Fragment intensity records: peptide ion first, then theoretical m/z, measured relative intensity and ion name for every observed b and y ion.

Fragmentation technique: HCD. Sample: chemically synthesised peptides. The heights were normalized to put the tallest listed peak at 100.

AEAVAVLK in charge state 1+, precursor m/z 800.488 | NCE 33
147.113, 15 <y1>
201.087, 23 <b2>
260.197, 28 <y2>
272.124, 72 <b3>
359.265, 26 <y3>
371.193, 49 <b4>
430.302, 36 <y4>
442.230, 100 <b5>
529.371, 9 <y5>
541.298, 34 <b6>
600.408, 11 <y6>
654.382, 5 <b7>
729.451, 1 <y7>

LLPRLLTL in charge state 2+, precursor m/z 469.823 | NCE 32
132.102, 14 <y1>
227.175, 12 <b2>
233.150, 11 <y2>
356.739, 4 <y6++>
480.329, 8 <b4>
706.497, 4 <b6>
712.472, 100 <y6>
825.556, 4 <y7>

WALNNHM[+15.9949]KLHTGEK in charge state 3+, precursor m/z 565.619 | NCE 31
147.113, 30 <y1>
258.124, 30 <b2>
276.155, 5 <y2>
286.145, 5 <y5++>
333.177, 17 <y3>
406.735, 3 <y7++>
434.225, 29 <y4>
480.253, 5 <y8++>
548.782, 9 <y9++>
571.283, 27 <y5>
605.803, 12 <y10++>
631.317, 12 <b10++>
662.825, 36 <y11++>
681.840, 5 <b11++>
684.367, 15 <y6>
710.351, 17 <b12++>
719.367, 95 <y12++>
754.886, 100 <y13++>
812.462, 11 <y7>
959.498, 11 <y8>